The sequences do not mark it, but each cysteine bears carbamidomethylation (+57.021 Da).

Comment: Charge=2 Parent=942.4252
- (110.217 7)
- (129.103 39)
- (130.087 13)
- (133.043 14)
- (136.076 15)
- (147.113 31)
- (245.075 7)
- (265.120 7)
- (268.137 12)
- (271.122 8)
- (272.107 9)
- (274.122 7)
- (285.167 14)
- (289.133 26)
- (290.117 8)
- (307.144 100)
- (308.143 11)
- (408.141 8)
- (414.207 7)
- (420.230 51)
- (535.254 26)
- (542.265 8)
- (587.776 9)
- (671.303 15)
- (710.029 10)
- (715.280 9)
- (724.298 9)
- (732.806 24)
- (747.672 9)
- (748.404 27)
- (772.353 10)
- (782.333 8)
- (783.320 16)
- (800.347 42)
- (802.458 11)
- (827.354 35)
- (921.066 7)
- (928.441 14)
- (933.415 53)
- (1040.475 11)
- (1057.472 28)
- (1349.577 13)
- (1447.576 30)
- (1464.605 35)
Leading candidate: QREQEEKEYEDLCK (0.99)
Elemental formula: C77H122N22O31S; Theoretical neutral mass: 1882.8367 Da; Mass error: -0.5 ppm; Cleavages seen: 11 of 13; Taxon: Neurospora crassa; Neutral mass: 1882.836 Da
Identified fragments: 307.144 [y2]; 933.415 [precursor-H2O++]; 420.230 [y3]; 800.347 [b6]; 129.103 [y1-H2O]; 827.354 [y6]; 1464.605 [b11]; 147.113 [y1]; 1447.576 [b11-NH3]; 1057.472 [b8]; 289.133 [y2-H2O]; 535.254 [y4]; 732.806 [b11++]; 783.320 [b6-NH3]; 136.076 [imm. Y]; 671.303 [b5]; 133.043 [imm. C(cam)]; 928.441 [b7]; 285.167 [b2]; 1349.577 [b10]; 130.087 [y1-NH3]; 268.137 [b2-NH3]; 1040.475 [b8-NH3]; 772.353 [a6]; 724.298 [b11-NH3++]; 290.117 [y2-NH3]; 782.333 [b6-H2O]; 542.265 [b4]; 414.207 [b3]; 274.122 [int. LC]; 245.075 [int. ED]

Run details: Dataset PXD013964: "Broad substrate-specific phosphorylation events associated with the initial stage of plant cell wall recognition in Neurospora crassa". The sample under study is from Neurospora crassa. Conditions of this sample: strain: FGSC 2489; genotype: wild type; medium: Vogel's salts, pre-grown on 2% sucrose; treatment: D-xylose; dose: 2 mM; time: 2 minute. Protease: trypsin. Mass spectrometer: Q Exactive.